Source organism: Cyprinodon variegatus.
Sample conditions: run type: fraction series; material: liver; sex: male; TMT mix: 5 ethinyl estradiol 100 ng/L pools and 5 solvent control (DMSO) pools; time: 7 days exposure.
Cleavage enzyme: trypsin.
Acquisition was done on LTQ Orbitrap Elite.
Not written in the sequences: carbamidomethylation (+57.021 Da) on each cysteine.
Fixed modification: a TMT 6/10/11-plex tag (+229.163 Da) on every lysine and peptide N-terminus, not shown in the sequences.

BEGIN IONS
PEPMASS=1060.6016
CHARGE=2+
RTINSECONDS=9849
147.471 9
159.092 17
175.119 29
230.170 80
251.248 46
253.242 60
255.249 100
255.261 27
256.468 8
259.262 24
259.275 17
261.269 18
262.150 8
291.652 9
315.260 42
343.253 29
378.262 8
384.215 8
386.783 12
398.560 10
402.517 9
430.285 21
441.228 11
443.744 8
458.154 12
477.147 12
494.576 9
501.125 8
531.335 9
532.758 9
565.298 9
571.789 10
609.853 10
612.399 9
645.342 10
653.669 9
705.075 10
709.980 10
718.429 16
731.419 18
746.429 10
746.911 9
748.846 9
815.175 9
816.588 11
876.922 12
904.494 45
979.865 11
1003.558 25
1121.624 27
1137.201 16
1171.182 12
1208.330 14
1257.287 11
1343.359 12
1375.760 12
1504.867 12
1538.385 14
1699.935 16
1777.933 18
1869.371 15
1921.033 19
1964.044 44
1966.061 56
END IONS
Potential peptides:
1) LSTSQSAVLTATGLIWSR (near certain)
Modified residues: only the fixed ones | Chemical formula: C91[13C]4H159N24[15N]O29 | Monoisotopic mass: 2119.1840 Da | Mass error: +2.2 ppm | Protein: Mitochondrial pyruvate carrier (A0A3Q2E8Q8) | Location: 62-79 | Organism: Cyprinodon variegatus | Observed mass: 2119.189 Da | Stretches of unproven order: S4-Q5, S6-A7, L9-T12, G13-W16
Marked peaks: Imm-W at 159.09 | y1+ at 175.12 | cleaved tag at 230.17 | y2+ at 262.15 | a1+ at 315.26 | b1+ at 343.25 | b2+ at 430.29 | b3+ at 531.34 | a5+ at 718.43 | y6+ at 731.42 | b5+ at 746.43 | b7+ at 904.49 | b8+ at 1003.56 | y17+ at 1777.93